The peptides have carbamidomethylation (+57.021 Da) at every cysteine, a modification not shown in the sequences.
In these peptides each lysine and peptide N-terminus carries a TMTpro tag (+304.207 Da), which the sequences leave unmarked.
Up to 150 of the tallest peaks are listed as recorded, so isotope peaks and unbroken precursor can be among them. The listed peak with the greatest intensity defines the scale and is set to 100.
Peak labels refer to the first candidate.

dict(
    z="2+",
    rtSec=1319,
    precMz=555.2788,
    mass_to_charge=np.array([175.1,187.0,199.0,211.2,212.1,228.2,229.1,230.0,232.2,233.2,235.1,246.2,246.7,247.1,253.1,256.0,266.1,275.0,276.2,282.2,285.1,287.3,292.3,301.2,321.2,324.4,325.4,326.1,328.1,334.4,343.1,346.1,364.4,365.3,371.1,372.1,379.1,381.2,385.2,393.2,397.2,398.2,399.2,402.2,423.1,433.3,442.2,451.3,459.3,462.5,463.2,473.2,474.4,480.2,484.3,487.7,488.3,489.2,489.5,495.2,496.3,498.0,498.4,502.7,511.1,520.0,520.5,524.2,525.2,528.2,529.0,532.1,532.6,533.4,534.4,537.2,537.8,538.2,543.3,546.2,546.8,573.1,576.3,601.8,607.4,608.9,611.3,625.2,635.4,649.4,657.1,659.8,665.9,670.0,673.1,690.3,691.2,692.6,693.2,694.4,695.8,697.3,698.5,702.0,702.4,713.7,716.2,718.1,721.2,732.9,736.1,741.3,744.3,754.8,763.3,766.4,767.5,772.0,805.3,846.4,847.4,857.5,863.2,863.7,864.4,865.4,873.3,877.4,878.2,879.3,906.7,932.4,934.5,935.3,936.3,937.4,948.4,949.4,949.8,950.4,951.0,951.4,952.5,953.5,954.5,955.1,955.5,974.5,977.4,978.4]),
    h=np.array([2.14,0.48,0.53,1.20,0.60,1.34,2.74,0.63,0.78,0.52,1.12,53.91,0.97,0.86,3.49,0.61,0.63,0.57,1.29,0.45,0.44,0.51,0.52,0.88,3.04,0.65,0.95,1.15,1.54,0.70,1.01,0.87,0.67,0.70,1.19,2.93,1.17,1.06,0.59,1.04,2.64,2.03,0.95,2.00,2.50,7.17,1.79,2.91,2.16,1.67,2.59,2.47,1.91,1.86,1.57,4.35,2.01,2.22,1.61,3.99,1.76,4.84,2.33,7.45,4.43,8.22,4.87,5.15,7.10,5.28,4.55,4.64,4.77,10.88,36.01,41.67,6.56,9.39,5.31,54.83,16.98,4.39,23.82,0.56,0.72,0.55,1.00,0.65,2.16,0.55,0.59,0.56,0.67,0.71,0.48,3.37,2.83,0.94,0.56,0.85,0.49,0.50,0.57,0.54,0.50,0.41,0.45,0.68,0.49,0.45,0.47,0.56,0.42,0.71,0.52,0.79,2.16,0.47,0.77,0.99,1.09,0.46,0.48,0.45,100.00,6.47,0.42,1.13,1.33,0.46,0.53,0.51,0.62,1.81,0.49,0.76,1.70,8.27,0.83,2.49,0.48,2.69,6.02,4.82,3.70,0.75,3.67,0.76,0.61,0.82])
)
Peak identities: 175.1 [y1], 246.2 [y2], 534.4 [b2], 546.2 [precursor-H2O++], 576.3 [y6], 635.4 [b3], 864.4 [b6], 865.4 [b6 isotope]
Top candidate: NDTGGDAR
Posterior probability: 0.95
Mods: only the fixed ones
Formula: C37[13C]7H73N13[15N]2O18
Share of listed intensity explained: 46%
Protein match: Regulatory protein (KY5_0675, A0A291Q2E2)
Residues: 82-89
Taxon: Streptomyces formicae
Precursor neutral mass: 1108.543 Da
Order not shown by the fragments: N1-D2, G4-D6

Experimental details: The material is from Streptomyces formicae. Experimental condition: material: whole-cell biomass; medium: SFM agar; time: 5 days growth. enzyme=trypsin. MS2 spectra: CID, acquired on Orbitrap Eclipse. Low-resolution MS/MS; allow 0.5 m/z on fragment masses.